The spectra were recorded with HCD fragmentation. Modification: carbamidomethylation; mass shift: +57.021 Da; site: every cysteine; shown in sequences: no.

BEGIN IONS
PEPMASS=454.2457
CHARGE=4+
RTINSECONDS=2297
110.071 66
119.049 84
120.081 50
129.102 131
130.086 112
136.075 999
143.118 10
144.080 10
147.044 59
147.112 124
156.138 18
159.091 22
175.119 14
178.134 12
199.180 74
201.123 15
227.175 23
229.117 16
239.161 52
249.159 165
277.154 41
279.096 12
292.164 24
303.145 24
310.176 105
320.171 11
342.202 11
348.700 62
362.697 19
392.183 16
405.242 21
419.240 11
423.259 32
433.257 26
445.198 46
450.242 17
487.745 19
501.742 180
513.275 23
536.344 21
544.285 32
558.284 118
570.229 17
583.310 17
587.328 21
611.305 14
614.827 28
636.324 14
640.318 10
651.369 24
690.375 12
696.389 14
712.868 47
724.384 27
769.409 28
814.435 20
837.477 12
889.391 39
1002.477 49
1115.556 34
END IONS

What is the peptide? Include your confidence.
YLLYRPGHYDILYK (high, 99%)

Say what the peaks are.
136.075 (imm Y) | 249.159 (a(2)) | 129.102 (y(1)-H2O) | 147.112 (y(1)) | 130.086 (y(1)-NH3) | 310.176 (y(2)) | 199.180 (internal LL-CO) | 110.071 (imm H) | 712.868 (y(11)^2) | 277.154 (b(2)) | 544.285 (y(9)-H2O^2) | 423.259 (y(3)) | 769.409 (y(12)^2) | 433.257 (internal LYR) | 292.164 (y(2)-H2O) | 651.369 (y(5)) | 513.275 (y(12)^3) | 227.175 (internal LL) | 536.344 (y(4)) | 814.435 (y(6)) | 570.229 (internal PGHYD) | 392.183 (internal YDI) | 229.117 (internal DI) | 201.123 (internal DI-CO) | 279.096 (internal YD) | 320.171 (internal YR) | 342.202 (internal DIL)

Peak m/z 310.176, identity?
Peak m/z 310.176 -> y(2): the last 2 residues (YK), charge 1+.